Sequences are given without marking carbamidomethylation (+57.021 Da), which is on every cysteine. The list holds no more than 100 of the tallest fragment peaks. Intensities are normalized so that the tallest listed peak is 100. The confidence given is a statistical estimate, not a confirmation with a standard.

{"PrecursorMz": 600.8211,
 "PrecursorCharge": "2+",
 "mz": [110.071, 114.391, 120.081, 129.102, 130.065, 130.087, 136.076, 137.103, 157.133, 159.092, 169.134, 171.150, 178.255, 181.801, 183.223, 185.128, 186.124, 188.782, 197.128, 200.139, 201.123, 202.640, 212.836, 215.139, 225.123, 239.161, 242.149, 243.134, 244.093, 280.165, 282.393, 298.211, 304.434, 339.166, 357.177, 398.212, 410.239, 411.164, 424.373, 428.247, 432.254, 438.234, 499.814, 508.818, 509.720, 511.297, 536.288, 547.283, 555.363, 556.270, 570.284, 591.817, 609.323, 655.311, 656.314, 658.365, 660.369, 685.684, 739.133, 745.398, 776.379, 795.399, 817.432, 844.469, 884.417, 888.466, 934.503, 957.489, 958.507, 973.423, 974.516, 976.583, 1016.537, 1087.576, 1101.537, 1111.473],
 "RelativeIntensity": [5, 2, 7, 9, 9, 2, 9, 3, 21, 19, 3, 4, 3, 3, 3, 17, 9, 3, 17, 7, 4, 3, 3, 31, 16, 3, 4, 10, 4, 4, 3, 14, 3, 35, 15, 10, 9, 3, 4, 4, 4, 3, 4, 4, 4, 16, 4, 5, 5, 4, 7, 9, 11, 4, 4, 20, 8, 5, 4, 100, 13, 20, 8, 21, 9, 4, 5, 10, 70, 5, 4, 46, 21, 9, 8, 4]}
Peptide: ELNVSFINEK(+8.01), 0.99
Modifications: a heavy SILAC label on K10
Molecular formula: C47[13C]6H85N11[15N]2O18
Precursor mass error: -0.1 ppm
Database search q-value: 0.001
Measured neutral mass: 1199.628 Da
Order not fixed by the main ion series: E1-L2, N8-K10
Marked peaks: F immonium at 120.081, a2 at 215.139, b2-18 at 225.123, b2 at 243.134, int(NE) at 244.093, b3-18 at 339.166, b3 at 357.177, y3 at 398.212, b4-18 at 438.234, y4 at 511.297, p-18^2+ at 591.817, y5 at 658.365, y6 at 745.398, y7 at 844.469, y8 at 958.507

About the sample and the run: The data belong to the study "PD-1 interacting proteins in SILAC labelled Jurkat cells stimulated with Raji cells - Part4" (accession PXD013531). Species: Homo sapiens. Recorded for this sample: strain: Jurkat T cells with heavy-labelled Raji B cells; material: PD-1-OST affinity-purified complexes from cell lysate; extract: Strep-Tactin affinity purification. The protease used was trypsin. What were the spectra measured on? Orbitrap Fusion Lumos. Where isotope peaks gave a fragment's charge, it was converted to its singly charged m/z.